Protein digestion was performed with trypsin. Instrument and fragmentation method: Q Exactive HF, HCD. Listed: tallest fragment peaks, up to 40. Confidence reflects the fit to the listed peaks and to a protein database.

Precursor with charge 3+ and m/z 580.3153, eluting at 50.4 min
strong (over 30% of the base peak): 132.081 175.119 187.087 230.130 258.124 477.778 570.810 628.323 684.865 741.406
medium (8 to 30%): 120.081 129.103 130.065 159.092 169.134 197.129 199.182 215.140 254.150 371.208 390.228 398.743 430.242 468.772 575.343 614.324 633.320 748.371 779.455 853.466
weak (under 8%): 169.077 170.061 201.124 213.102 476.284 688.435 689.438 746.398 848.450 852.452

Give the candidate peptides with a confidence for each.
1. AWLLDADGTPLRPSAR: 0.99

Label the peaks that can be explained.
175.12 y1 | 430.24 y4 | 398.74 y7²⁺ | 477.78 y9²⁺ | 570.81 y11²⁺ | 628.32 y12²⁺ | 684.87 y13²⁺ | 741.41 y14²⁺ | 258.12 b2 | 371.21 b3 | 779.46 y7-NH3 | 390.23 y7-NH3²⁺ | 468.77 y9-H2O²⁺ | 230.13 a2 | 159.09 W immonium

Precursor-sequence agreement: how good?
By calculation the m/z is 580.3127, which means an error of +4.5 ppm.

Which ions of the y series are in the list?
y1, y4, y7, y9, y11, y12, y13 and y14.